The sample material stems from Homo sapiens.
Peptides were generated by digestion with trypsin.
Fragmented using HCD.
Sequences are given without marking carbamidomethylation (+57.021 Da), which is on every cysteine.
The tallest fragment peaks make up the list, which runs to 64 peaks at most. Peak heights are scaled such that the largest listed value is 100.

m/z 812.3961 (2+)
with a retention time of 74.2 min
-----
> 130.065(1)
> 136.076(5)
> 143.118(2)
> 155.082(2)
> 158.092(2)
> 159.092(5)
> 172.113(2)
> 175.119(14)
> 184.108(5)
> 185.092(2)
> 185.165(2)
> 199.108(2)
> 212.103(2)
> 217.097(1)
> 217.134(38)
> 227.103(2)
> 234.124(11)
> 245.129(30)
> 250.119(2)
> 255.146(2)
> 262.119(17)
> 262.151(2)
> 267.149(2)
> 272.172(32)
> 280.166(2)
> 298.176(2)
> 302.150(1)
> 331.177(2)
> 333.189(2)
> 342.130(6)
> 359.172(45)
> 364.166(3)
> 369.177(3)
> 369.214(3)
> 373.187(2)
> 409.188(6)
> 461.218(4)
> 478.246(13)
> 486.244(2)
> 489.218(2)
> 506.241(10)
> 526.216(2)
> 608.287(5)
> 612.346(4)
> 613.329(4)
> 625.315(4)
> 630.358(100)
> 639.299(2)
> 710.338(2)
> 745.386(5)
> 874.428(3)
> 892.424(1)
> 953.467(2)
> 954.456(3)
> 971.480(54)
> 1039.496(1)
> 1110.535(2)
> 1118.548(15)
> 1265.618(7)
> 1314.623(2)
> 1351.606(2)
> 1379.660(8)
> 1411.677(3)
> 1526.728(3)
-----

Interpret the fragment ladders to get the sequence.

Converting the precursor at m/z 812.3961 (2+) to neutral mass gives 1622.778 Da.

y ions read from the C-terminal end; the starting point is water plus a proton (19.018):
y1 175.119: +156.101 = R
y2 262.151: +87.032 = S
y3 333.189: +71.038 = A
y 630.358: +297.169 = unidentified residues
y 745.386: +115.028 = D
y 874.428: +129.042 = E
y 971.480: +97.052 = P
y 1118.548: +147.068 = F
y 1265.618: +147.070 = F
y 1379.660: +114.042 = N
y 1526.728: +147.068 = F
Gap between the last y ion and the whole peptide (MH+): 97.06 = P

Reading the b ions from the N-terminus, with a proton (1.007) as the start:
b2 245.129: +244.122 = tentatively F + P, or L/I + M, order unknown
b3 359.172: +114.043 = N
b4 506.241: +147.069 = F

From these steps alone: PFNFFPED[gap 297.169]ASR.

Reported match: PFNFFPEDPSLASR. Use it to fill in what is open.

297.169 Da is PSL, whose residues add up to 297.169.
Calculated mass 1622.773 Da; observed 1622.778 Da.

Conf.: 0.99
Identified fragments: y1-NH3 158.092, y1 175.119, int. PS 185.092, int. PE-CO 199.108, a2 217.134, int. PE 227.103, int. FN-CO 234.124, b2 245.129, int. FN 262.119, y2 262.151, int. PSL-H2O 280.166, int. PSL 298.176, a3 331.177, y3 333.189, int. PED 342.130, b3 359.172, int. PSLA 369.214, int. FNF 409.188, a4 478.246, y9++ 486.244, b4-NH3 489.218, b4 506.241, int. PEDPS 526.216, y6-H2O 612.346, y6-NH3 613.329, y6 630.358, int. PEDPSL 639.299, y7 745.386, y8 874.428, y9-H2O 953.467, y9-NH3 954.456, y9 971.480, y10 1118.548, y11 1265.618, y12 1379.660, y13 1526.728